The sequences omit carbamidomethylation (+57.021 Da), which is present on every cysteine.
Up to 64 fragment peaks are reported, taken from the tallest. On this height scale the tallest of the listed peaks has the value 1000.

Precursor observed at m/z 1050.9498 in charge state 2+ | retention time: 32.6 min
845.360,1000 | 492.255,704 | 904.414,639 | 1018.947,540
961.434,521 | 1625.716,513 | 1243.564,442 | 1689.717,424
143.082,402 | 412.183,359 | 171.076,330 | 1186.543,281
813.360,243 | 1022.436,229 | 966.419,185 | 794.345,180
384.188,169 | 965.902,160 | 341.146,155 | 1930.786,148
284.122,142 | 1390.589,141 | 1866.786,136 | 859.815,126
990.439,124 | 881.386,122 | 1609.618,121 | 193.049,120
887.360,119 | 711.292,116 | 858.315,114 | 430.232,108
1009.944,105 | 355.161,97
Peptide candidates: {"GP[+15.9949]P[+15.9949]GAP[+15.9949]GEM[+15.9949]GPQGP[+15.9949]P[+15.9949]GEP[+15.9949]GFR": "more likely than not, 75%", "none of these": "less likely, 25%"}
Observed mass: 2099.885 Da
Peak labels:
143.082 a2
171.076 b2
284.122 b3
341.146 b4
355.161 int. P[+15.9949]P[+15.9949]GA
384.188 a5
412.183 b5
492.255 y4
711.292 b8
813.360 y16-CH4SO++
845.360 y16++
858.315 b9
904.414 y8
961.434 y9
965.902 y19++
990.439 y20-CH4SO++
1018.947 precursor-CH4SO++
1022.436 y20++
1186.543 y11
1243.564 y12
1390.589 y13
1609.618 b17
1625.716 y16-CH4SO
1689.717 y16
1930.786 y19

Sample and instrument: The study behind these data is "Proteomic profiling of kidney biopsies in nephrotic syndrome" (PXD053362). The sample originates from Homo sapiens. Recorded for this sample: material: laser-microdissected kidney biopsy tissue (FFPE); clinical group: idiopathic nephrotic syndrome. The proteins had been digested by trypsin. The peptide ions were fragmented by HCD; the mass spectrometer was Orbitrap Exploris 480.